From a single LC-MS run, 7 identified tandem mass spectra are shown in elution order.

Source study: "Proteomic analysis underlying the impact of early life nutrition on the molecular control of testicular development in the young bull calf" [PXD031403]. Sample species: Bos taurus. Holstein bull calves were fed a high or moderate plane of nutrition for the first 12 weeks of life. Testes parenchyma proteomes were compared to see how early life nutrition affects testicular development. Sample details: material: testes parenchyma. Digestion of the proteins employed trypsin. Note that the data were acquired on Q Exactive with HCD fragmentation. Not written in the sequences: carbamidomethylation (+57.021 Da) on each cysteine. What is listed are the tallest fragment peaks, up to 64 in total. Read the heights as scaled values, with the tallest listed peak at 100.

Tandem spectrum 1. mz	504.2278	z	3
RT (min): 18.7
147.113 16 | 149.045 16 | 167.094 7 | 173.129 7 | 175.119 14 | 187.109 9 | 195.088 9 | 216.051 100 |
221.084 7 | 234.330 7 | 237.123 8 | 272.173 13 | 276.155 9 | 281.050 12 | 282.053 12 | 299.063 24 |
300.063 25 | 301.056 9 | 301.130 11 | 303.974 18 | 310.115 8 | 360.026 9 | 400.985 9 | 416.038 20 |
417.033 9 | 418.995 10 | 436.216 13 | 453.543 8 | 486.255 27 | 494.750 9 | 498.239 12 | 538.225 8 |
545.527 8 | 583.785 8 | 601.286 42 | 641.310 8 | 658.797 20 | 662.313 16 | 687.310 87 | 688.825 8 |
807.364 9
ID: HGDGYRYPESSSR [confident]
Mods: none; Measured neutral mass: 1509.662 Da; Residues the ladder does not order: G4-Y7, P8-E9
Peak annotations: 687.31 = y12++ | 601.29 = y10++ | 658.80 = y11++ | 662.31 = y6 | 175.12 = y1 | 436.22 = y4 | 195.09 = b2 | 807.36 = y7-H2O | 310.12 = b3 | 167.09 = a2

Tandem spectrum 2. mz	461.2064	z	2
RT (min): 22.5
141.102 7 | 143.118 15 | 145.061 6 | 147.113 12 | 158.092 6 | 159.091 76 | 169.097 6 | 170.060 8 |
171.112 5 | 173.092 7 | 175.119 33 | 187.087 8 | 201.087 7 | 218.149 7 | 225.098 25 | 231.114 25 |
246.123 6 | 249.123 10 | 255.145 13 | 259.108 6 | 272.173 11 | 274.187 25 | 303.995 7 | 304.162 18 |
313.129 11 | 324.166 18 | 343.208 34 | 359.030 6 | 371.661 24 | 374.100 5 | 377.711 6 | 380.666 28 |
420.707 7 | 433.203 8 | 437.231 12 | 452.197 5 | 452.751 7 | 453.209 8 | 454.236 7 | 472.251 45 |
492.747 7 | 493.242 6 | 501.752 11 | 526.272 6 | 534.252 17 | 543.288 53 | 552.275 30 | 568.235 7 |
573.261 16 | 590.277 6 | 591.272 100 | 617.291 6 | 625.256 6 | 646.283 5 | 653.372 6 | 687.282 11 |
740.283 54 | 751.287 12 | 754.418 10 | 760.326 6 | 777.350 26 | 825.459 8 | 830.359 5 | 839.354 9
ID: GSWGTEER [confident]
Mods: none; Measured neutral mass: 920.398 Da; Residues the ladder does not order: G1-S2
Peak annotations: 591.27 = y5 | 159.09 = immonium W | 175.12 = y1 | 380.67 = y6-NH3++ | 777.35 = y6 | 304.16 = y2 | 534.25 = y4 | 573.26 = y5-H2O | 313.13 = b3-H2O | 433.20 = y3 | 158.09 = y1-NH3 | 760.33 = y6-NH3 | 145.06 = b2 | 452.20 = p-H2O++

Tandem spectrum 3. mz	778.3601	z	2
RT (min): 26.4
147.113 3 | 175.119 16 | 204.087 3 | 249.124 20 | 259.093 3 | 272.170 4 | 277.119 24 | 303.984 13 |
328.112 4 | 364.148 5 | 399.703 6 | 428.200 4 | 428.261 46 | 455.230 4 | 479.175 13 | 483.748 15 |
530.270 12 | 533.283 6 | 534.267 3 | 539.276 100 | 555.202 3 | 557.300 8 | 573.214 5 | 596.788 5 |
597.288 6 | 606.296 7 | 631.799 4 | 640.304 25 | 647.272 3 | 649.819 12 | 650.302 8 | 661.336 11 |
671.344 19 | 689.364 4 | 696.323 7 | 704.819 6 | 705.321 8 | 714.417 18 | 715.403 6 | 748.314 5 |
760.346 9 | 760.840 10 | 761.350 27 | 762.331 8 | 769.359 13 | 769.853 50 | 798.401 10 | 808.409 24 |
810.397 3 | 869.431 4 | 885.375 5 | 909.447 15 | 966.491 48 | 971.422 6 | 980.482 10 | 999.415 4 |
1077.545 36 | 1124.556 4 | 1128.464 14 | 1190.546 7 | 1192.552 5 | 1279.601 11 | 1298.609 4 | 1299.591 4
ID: FESDPATHNEPGVR [confident]
Mods: none; Measured neutral mass: 1554.706 Da; Residues the ladder does not order: P11-V13
Peak annotations: 539.28 = y10++ | 769.85 = p-NH3++ | 428.26 = y4 | 1077.55 = y10 | 640.30 = y12++ | 808.41 = y7 | 277.12 = b2 | 249.12 = a2 | 671.34 = y6 | 175.12 = y1 | 909.45 = y8 | 1128.46 = b10 | 769.36 = p-H2O++ | 479.18 = b4 | 530.27 = y10-H2O++ | 1279.60 = y12 | 980.48 = y9 | 705.32 = y13++ isotope | 557.30 = y5 | 696.32 = y13-NH3++ | 971.42 = a9 | 597.29 = y11++ isotope | 704.82 = y13++ | 596.79 = y11++ | 1192.55 = y11 | 885.38 = b8 | 364.15 = b3 | 748.31 = b7 | 455.23 = y8++ | 999.42 = b9 | 631.80 = y12-NH3++ | 647.27 = b6

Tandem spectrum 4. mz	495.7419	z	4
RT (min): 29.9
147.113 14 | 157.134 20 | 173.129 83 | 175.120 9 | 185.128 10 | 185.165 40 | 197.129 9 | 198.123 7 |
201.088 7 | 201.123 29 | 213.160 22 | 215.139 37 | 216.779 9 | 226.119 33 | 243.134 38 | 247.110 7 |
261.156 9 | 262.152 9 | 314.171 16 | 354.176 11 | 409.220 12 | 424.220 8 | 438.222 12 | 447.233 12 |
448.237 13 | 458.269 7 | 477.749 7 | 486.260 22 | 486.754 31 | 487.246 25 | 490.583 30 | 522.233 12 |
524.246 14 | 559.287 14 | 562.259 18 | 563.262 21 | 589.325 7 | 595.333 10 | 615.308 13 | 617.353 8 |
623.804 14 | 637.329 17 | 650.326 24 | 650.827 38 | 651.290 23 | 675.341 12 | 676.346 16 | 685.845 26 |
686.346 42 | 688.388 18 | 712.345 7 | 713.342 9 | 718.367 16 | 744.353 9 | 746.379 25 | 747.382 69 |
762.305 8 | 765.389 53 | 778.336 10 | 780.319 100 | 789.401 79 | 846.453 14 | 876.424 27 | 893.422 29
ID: SRLEEEEDPNSVHSVPR [fairly confident]
Mods: none; Measured neutral mass: 1978.938 Da; Residues the ladder does not order: S1-E4, E7-P9, N10-V12, S14-P16
Peak annotations: 486.26 = b4 | 448.24 = y8++ | 615.31 = b5 | 595.33 = y5 | 744.35 = b6 | 175.12 = y1 | 458.27 = y4

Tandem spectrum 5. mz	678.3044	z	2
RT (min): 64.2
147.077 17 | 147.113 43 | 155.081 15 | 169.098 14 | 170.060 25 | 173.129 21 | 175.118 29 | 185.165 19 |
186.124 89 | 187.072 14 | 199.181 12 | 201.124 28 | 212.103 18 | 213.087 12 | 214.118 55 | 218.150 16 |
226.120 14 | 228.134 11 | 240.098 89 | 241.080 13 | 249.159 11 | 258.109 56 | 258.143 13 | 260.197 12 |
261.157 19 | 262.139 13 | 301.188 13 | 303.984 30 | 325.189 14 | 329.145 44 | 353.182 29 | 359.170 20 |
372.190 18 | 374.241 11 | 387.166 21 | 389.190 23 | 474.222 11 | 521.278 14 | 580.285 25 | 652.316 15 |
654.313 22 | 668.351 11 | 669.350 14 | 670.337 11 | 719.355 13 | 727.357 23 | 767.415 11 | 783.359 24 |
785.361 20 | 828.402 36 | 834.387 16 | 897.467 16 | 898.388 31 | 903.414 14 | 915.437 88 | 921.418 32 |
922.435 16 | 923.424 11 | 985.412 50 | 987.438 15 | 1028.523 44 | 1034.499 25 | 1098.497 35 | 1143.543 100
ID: EQLSDMMM[+15.9949]LNK [fairly confident]
Mods: oxidation on M8; Measured neutral mass: 1354.594 Da; Residues the ladder does not order: E1-Q2
Peak annotations: 240.10 = b2-H2O | 258.11 = b2 | 985.41 = y8 | 147.11 = y1 | 1098.50 = y9 | 921.42 = y8-CH4SO | 898.39 = y7 | 353.18 = b3-H2O | 1034.50 = y9-CH4SO | 783.36 = y6 | 261.16 = y2 | 834.39 = y7-CH4SO | 652.32 = y5 | 521.28 = y4 | 241.08 = b2-NH3 | 719.36 = y6-CH4SO | 374.24 = y3
Likely co-fragmented peptide: NVDLSTFYQNR [z=2] - 175.12 = y1 | 214.12 = b2 | 329.15 = b3 | 580.29 = y4 | 727.36 = y5 | 828.40 = y6 | 915.44 = y7 | 1028.52 = y8 | 1143.54 = y9

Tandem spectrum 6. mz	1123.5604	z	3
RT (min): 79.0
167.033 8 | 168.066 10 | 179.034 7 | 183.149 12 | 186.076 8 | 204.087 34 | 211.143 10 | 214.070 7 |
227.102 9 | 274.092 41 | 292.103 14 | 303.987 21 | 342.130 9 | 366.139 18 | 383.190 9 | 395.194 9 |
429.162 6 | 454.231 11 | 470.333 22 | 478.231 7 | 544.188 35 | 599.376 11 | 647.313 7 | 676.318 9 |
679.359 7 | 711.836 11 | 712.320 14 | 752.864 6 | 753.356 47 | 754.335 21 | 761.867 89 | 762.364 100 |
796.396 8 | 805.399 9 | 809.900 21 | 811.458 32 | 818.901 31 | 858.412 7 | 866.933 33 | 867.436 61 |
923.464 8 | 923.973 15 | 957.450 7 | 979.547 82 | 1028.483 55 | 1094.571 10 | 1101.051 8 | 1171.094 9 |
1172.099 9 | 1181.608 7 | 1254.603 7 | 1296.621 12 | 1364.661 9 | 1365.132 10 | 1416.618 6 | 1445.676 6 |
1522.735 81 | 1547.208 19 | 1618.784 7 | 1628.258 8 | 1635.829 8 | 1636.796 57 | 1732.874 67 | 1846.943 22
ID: APSPTPPHQDPPAETLPLPEDSDPAPDEPLIK [fairly confident]
Mods: none; Measured neutral mass: 3367.659 Da; Residues the ladder does not order: A1-T5, P6-D10, P11-A13, P19-E20, P24-A25, P26-D27, P29-K32
Peak annotations: 762.36 = b15++ | 761.87 = y14++ | 979.55 = y9 | 1522.74 = y14 | 1732.87 = y16 | 867.44 = b17++ | 1636.80 = b16 | 1028.48 = b10 | 753.36 = b15-H2O++ | 544.19 = internal PEDSD | 866.93 = y16++ | 811.46 = y7 | 818.90 = b16++ | 470.33 = y4 | 1846.94 = b18 | 809.90 = b16-H2O++ | 923.97 = b18++ | 1296.62 = y12 | 183.15 = internal LP-CO | 599.38 = y5 | 454.23 = b5 | 711.84 = b14++ | 1094.57 = y10 | 211.14 = internal LP | 342.13 = internal PED | 395.19 = internal PPAE | 227.10 = internal PE | 383.19 = internal PSPT | 1171.09 = y22++ | 1635.83 = y15 | 923.46 = y17++ | 647.31 = b13++ | 1181.61 = y11 | 1618.78 = b16-H2O | 858.41 = b17-H2O++ | 429.16 = internal PEDS | 752.86 = y14-H2O++

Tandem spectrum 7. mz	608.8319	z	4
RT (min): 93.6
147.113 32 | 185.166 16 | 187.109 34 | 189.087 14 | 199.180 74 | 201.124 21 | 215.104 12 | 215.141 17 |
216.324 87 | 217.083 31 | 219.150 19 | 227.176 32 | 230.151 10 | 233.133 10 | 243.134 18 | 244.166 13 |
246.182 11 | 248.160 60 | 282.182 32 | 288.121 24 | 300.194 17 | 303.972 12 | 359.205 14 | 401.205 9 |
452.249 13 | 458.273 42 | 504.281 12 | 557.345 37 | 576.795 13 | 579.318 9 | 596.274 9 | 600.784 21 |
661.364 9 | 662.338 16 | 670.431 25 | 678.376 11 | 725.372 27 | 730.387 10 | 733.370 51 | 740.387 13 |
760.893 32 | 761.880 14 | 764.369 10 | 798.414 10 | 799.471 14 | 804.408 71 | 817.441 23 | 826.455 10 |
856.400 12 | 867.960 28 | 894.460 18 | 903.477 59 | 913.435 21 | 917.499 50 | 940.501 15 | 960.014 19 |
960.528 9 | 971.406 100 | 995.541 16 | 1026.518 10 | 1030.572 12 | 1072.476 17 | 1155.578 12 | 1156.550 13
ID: ILSEALATLATEHHELEQSLVK [fairly confident]
Mods: none; Measured neutral mass: 2431.298 Da; Residues the ladder does not order: S3-E4, T11-L20
Peak annotations: 199.18 = a2 | 903.48 = y16++ | 760.89 = y13++ | 147.11 = y1 | 227.18 = b2 | 282.18 = internal SLV-H2O | 867.96 = y15++ | 725.37 = y12++ | 288.12 = internal SEA | 817.44 = y14++ | 960.01 = y17++ | 215.14 = y4-NH3++ | 300.19 = internal SLV | 995.54 = y18++ | 246.18 = y2 | 401.21 = internal LSEA